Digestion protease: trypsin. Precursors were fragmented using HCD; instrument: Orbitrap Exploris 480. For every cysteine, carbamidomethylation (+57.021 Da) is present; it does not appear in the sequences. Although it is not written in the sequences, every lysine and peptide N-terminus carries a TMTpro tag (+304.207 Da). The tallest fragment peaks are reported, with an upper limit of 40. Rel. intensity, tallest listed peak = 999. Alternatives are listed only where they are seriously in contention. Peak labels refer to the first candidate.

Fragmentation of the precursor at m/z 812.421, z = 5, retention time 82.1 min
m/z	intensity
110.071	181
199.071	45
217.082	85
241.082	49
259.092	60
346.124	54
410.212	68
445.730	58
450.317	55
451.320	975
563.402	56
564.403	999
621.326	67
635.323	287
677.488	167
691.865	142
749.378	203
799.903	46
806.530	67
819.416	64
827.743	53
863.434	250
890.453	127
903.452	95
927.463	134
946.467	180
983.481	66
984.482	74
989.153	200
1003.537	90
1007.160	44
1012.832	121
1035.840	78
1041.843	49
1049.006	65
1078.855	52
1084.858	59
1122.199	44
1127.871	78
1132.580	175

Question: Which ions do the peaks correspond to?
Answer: 110.071: Imm-H, 199.071: SE-H2O internal, 217.082: SE internal, 241.082: EE-H2O internal, 259.092: EE internal, 346.124: SEE internal, 451.320: y1, 564.403: y2, 635.323: b8++, 677.488: y3, 691.865: b9++, 749.378: b10++, 806.530: y4, 819.416: b4, 827.743: b18+++, 863.434: b12++, 890.453: b5, 903.452: b20+++, 927.463: b13++, 946.467: b21+++, 984.482: b14++, 989.153: b22+++, 1003.537: b6, 1012.832: b23+++, 1041.843: b24+++, 1049.006: b15++, 1084.858: b25+++, 1127.871: b26+++, 1132.580: b7

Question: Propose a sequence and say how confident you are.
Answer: EQQEAIEHIDEVQNEIDRLNEQASEEILK [99%]

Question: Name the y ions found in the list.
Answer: y1, y2, y3 and y4.